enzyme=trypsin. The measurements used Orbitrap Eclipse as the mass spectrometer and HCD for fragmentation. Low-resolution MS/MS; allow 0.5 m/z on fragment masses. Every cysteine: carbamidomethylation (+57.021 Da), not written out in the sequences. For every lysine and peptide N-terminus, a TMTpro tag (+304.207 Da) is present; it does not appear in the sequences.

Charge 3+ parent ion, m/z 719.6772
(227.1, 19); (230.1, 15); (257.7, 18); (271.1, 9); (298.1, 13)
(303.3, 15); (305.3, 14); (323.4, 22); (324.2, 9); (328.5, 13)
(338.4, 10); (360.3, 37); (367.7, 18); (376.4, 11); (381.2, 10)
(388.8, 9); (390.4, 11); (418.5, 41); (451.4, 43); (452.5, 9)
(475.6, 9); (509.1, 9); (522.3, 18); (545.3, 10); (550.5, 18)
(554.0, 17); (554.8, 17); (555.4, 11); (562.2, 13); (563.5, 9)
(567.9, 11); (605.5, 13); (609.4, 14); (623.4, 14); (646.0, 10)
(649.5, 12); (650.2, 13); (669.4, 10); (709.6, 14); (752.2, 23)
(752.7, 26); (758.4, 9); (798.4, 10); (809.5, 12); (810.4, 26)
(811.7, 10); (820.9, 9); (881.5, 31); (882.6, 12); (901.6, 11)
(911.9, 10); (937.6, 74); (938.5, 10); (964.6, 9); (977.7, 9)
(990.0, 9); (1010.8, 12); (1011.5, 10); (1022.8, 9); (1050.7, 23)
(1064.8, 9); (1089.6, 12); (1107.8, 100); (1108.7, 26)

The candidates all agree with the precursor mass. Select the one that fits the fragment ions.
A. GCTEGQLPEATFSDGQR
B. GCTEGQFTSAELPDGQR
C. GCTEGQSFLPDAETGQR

Answer: A (GCTEGQLPEATFSDGQR). Tally of matched b and y ions: 16 for A, 8 for B and 8 for C.

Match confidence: secure
Ion assignments: y_2 303.3, y_3 360.3, b_2 522.3, y_5-17 or y_10-18^2+ 545.3, y_5 562.2, b_3-18 605.5, b_3 623.4, y_6 709.6, b_12^2+ 798.4, b_5 809.5, y_7 810.4, y_8 881.5, y_8 isotope 882.6, b_6 937.6, b_6 isotope 938.5, b_7 1050.7, y_10 1107.8, y_10 isotope 1108.7